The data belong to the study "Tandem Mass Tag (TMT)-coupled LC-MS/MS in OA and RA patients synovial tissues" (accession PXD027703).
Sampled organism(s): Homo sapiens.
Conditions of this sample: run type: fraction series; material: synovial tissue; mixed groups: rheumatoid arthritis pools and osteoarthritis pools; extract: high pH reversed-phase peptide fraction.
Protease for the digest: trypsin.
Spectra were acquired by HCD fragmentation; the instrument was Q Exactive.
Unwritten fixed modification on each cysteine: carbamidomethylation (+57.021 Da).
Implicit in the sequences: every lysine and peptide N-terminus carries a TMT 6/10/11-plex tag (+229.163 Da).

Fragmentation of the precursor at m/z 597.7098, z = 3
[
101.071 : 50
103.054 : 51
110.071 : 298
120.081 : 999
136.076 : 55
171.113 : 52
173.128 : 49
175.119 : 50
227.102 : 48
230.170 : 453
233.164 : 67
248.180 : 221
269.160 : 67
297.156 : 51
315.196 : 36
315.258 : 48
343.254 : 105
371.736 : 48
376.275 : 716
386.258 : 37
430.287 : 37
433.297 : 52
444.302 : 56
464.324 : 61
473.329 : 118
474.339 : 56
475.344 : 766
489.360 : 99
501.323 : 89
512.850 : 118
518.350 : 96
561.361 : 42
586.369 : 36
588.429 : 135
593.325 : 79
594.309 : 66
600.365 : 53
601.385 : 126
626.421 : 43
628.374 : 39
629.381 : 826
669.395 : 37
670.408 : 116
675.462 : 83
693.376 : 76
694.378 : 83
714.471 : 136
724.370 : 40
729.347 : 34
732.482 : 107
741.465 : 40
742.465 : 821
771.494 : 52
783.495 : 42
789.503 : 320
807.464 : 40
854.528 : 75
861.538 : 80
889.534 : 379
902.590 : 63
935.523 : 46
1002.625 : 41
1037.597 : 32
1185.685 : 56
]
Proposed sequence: LTGQLFLGGSIVK, probability 0.99
Elemental formula: C78[13C]8H145N17[15N]2O21; Monoisotopic mass: 1790.1072 Da; Mass error: +0.2 ppm; Cleavages seen: 12 of 12; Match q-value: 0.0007; Protein: Methanethiol oxidase (SELENBP1, Q13228); Location: 345-357; Organism: Homo sapiens; Measured neutral mass: 1790.108 Da
Explained peaks: 376.275 [y1], 475.344 [y2], 588.429 [y3], 675.462 [y4], 732.482 [y5], 789.503 [y6], 902.590 [y7], 343.254 [b1], 444.302 [b2], 501.323 [b3], 629.381 [b4], 742.465 [b5], 889.534 [b6], 1002.625 [b7], 714.471 [y5-H2O], 771.494 [y6-H2O], 1185.685 [b10-H2O], 315.258 [a1], 473.329 [a3], 601.385 [a4], 861.538 [a6], 171.113 [internal LG], 101.071 [Imm-Q], 120.081 [Imm-F], 230.170 [cleaved tag]